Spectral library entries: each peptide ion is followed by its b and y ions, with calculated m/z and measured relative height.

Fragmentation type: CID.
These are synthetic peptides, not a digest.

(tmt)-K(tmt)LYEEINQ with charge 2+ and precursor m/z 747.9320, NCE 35
261.119: 3 = y2
496.813: 11 = b4^2
561.334: 27 = b5^2
587.428: 6 = b1
617.876: 47 = b6^2
632.289: 1 = y5
674.897: 100 = b7^2
700.512: 5 = b2
863.576: 4 = b3
992.618: 5 = b4
1121.661: 8 = b5
1234.745: 12 = b6
1348.788: 4 = b7

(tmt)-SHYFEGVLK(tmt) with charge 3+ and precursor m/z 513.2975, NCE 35
294.718: 1 = y3^2
309.166: 7 = b3^2
376.276: 37 = y1
382.700: 15 = b4^2
447.221: 37 = b5^2
454.261: 9 = b2
461.284: 3 = y6^2
475.732: 100 = b6^2
489.360: 63 = y2
525.266: 33 = b7^2
542.816: 1 = y7^2
581.808: 16 = b8^2
588.428: 6 = y3
617.324: 10 = b3
645.450: 20 = y4
764.393: 4 = b4
774.492: 8 = y5
893.435: 1 = b5
950.457: 2 = b6

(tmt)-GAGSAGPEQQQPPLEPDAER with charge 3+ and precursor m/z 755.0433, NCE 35
287.192: 2 = b1
304.162: 1 = y2
358.229: 6 = b2
375.199: 6 = y3
415.250: 2 = b3
463.733: 3 = y8^2
490.226: 2 = y4
502.282: 8 = b4
512.259: 100 = y9^2
573.319: 18 = b5
576.288: 8 = y10^2
587.278: 41 = y5
630.341: 18 = b6
640.318: 3 = y11^2
704.347: 12 = y12^2
716.321: 21 = y6
727.394: 17 = b7
817.394: 6 = y14^2
829.405: 5 = y7
845.905: 3 = y15^2
856.436: 10 = b8
881.424: 2 = y16^2
924.940: 5 = y17^2
926.458: 11 = y8
953.451: 5 = y18^2
984.495: 8 = b9
988.969: 3 = y19^2
1023.511: 68 = y9
1112.553: 5 = b10
1151.569: 9 = y10
1240.612: 38 = b11
1279.628: 3 = y11
1676.844: 1 = b15

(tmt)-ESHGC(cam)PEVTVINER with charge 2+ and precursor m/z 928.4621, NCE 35
304.162: 2 = y2
359.213: 24 = b1
418.204: 13 = y3
446.245: 20 = b2
513.729: 11 = b7^2
531.289: 14 = y4
563.263: 7 = b8^2
583.304: 28 = b3
613.787: 5 = b9^2
630.357: 11 = y5
640.325: 21 = b4
663.321: 7 = b10^2
705.843: 6 = y12^2
719.864: 3 = b11^2
731.405: 29 = y6
749.359: 12 = y13^2
776.885: 4 = b12^2
800.356: 55 = b5
830.473: 35 = y7
841.406: 6 = b13^2
897.409: 10 = b6
959.516: 3 = y8
1026.451: 30 = b7
1056.568: 100 = y9
1125.520: 22 = b8
1216.599: 29 = y10
1226.567: 6 = b9
1273.620: 74 = y11
1325.636: 15 = b10
1410.679: 27 = y12
1438.720: 15 = b11
1497.711: 40 = y13
1552.763: 5 = b12
1681.805: 27 = b13

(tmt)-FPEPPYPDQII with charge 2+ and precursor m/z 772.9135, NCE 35
377.239: 9 = b1
585.324: 80 = y5
603.334: 98 = b3
700.387: 2 = b4
748.388: 2 = y6
942.493: 80 = y8
960.503: 100 = b6
1168.589: 9 = y10
1300.641: 7 = b9